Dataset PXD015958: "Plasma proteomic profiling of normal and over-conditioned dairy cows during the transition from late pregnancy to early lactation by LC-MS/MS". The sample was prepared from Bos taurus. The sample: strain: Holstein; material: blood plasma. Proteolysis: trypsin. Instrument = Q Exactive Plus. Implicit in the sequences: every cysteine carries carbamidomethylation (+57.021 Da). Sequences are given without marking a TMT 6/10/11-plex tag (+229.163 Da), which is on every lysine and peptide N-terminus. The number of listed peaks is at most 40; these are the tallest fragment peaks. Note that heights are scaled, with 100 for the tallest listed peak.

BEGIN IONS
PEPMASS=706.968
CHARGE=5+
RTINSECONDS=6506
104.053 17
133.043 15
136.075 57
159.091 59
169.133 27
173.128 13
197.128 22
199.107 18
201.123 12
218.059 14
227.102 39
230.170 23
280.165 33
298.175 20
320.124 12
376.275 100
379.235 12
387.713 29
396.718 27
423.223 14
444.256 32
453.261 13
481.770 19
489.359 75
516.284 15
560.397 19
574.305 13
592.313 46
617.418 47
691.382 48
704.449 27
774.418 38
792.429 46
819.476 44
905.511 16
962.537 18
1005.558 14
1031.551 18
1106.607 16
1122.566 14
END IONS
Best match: SSSTVTLGCLVSSYMPEPVTVTWN[+0.9840]SGALK
Estimated probability: 99%
Modifications: deamidation on N24
Calculated mass: 3529.8090 Da
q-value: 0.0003
Measured neutral mass: 3529.804 Da
What each peak is: 104.053 is M immonium, 133.043 is C(cam) immonium, 136.075 is Y immonium, 159.091 is W immonium, 169.133 is int PV-CO, 173.128 is int TV-CO, 197.128 is int PV, 199.107 is int PE-CO, 201.123 is int TV, 218.059 is int GC, 227.102 is int PE, 230.170 is whole tag, 280.165 is int PVT-H2O, 298.175 is int PVT, 376.275 is y1, 423.223 is int PEPV, 489.359 is y2, 560.397 is y3, 574.305 is b4-H2O, 592.313 is b4, 617.418 is y4, 691.382 is b5, 704.449 is y5, 774.418 is b6-H2O, 792.429 is b6, 819.476 is y6, 905.511 is b7, 962.537 is b8, 1005.558 is y7, 1106.607 is y8, 1122.566 is b9